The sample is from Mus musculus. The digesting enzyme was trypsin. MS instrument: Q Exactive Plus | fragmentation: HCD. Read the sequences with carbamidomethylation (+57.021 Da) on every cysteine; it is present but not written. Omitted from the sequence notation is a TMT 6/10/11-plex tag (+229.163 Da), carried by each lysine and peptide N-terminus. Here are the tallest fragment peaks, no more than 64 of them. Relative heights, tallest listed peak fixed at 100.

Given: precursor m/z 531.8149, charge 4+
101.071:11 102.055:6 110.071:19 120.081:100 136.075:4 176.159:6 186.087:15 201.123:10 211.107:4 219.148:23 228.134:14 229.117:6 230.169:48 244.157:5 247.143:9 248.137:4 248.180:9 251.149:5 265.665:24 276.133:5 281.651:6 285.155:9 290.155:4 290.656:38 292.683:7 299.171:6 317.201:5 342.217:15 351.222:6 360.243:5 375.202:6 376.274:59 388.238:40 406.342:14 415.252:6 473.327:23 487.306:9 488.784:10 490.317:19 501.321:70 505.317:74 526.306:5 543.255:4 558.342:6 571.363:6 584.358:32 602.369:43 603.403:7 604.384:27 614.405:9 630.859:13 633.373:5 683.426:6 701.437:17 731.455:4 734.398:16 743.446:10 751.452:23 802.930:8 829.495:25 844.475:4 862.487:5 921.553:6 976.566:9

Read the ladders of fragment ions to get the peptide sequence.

The precursor at m/z 531.8149, charge 4+, has a neutral mass of 2123.230 Da.

Beginning at water plus a proton (19.018), read the y ions from the C-terminus:
y1 376.274: +357.256 = K(+229.16)
y2 505.317: +129.043 = E
y3 604.384: +99.067 = V
y4 751.452: +147.068 = F
y6 921.553: +170.101 = possibly A + V, or G + L/I
From: last y ion; to: whole peptide (MH+); difference: 1202.68 = an unread stretch

The b-ion series, read from the N-terminus, with a start of 1.007 (one proton):
b1 317.201: +316.194 = S with the terminal +229.16
b2 388.238: +71.037 = A
b3 501.321: +113.083 = L/I
b4 602.369: +101.048 = T
b5 701.437: +99.068 = V
b6 829.495: +128.058 = Q
b7 976.566: +147.071 = F

Across the two ladders, b 976.566 to the complement of y 921.553: 227.13 = possibly A + R, or L/I + N, or Q + V

Combined: SALTVQF{227.13}{170.101}FVEK. These steps give only the mass of each gap. Read L as L or I.

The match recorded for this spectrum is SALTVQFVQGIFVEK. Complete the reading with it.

227.13 Da is VQ, whose residues add up to 227.127.
170.101 Da is GI, whose residues add up to 170.106.
Peptide mass: 2123.240 Da (calculated).

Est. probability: 99%
Peak assignments:
Q immonium	101.07
E immonium	102.06
F immonium	120.08
internal-QG	186.09
internal-TV	201.12
internal-VE-H2O	211.11
internal-FV-CO	219.15
internal-VQ	228.13
internal-VE	229.12
intact tag	230.17
y2-H2O++	244.16
internal-FV	247.14
internal-QF-CO	248.14
internal-QF	276.13
internal-VQG	285.16
internal-QGI	299.17
b1+	317.20
a2+	360.24
internal-VQF	375.20
y1+	376.27
b2+	388.24
a3+	473.33
y2-H2O+	487.31
b3+	501.32
y2+	505.32
b4-H2O+	584.36
b4+	602.37
y3+	604.38
b5-H2O+	683.43
b5+	701.44
y4+	751.45
b6+	829.50
y6+	921.55
b7+	976.57